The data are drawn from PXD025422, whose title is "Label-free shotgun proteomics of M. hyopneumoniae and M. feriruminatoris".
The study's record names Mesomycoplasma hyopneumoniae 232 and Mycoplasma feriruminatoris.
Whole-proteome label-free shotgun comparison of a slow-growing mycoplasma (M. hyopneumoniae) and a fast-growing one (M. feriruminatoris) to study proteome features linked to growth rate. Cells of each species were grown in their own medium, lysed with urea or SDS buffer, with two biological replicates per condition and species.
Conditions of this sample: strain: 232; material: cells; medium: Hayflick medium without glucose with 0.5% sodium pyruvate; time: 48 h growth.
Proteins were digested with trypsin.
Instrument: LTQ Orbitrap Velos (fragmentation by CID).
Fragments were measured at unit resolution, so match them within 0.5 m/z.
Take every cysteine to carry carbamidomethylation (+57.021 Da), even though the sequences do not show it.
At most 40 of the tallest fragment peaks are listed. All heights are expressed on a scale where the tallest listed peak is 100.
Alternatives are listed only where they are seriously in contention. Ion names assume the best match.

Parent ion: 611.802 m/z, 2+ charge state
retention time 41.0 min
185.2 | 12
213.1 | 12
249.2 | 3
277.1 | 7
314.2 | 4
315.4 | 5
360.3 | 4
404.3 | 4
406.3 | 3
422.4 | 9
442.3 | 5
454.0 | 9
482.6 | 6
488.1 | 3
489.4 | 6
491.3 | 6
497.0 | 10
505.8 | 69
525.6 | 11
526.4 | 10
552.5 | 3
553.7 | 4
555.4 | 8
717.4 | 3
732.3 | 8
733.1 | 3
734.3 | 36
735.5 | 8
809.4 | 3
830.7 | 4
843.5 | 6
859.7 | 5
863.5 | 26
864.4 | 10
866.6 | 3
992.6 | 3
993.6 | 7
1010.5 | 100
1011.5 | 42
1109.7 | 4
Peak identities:
  185.2 a2
  213.1 b2
  360.3 b3
  404.3 y3
  489.4 b4
  491.3 y4
  497.0 y8-18(2+)
  505.8 y8(2+)
  555.4 y9(2+)
  717.4 y6-17
  732.3 b6
  734.3 y6
  735.5 y6 13C
  863.5 y7
  864.4 y7 13C
  992.6 y8-18
  993.6 y8-17
  1010.5 y8
  1011.5 y8 13C
  1109.7 y9
Candidates:
1) IVFEENSQEK - almost certain
Mods: none | Elemental formula: C53H83N13O20 | Theoretical neutral mass: 1221.5877 Da | Cleavages seen: 6 of 9 | From protein: Lipoprotein (mhp378, Q600S6) | Position in protein: 591-600 | Organism: Mesomycoplasma hyopneumoniae